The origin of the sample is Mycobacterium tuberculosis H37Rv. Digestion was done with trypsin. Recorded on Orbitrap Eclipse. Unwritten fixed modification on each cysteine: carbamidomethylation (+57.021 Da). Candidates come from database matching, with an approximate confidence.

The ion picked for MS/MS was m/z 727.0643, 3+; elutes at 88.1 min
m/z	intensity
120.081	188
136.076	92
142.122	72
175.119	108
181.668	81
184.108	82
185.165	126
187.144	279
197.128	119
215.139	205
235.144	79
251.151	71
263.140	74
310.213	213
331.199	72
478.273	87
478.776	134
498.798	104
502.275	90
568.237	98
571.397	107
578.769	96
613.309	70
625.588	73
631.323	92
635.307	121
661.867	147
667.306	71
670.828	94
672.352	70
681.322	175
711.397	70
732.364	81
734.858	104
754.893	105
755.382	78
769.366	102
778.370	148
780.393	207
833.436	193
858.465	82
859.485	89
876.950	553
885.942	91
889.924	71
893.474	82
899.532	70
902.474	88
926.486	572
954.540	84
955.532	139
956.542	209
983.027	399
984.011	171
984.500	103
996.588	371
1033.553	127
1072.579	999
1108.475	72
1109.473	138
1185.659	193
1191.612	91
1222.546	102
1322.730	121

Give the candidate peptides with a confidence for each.
LTIVSDEVHLPYDRPPLSK
Posterior probability: 0.99
Other contenders: -

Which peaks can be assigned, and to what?
ion	m/z
y9	1072.58
y10	1185.66
y11	1322.73
y11^2	661.87
y12^2	711.40
y14^2	833.44
y15^2	876.95
y16^2	926.49
y17^2	983.03
y18^2	1033.55
b2	215.14
b2-18	197.13
b3-18	310.21
a2	187.14
HL internal	251.15
imm(Y)	136.08

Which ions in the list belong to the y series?
y9, y10, y11, y12, y14, y15, y16, y17 and y18.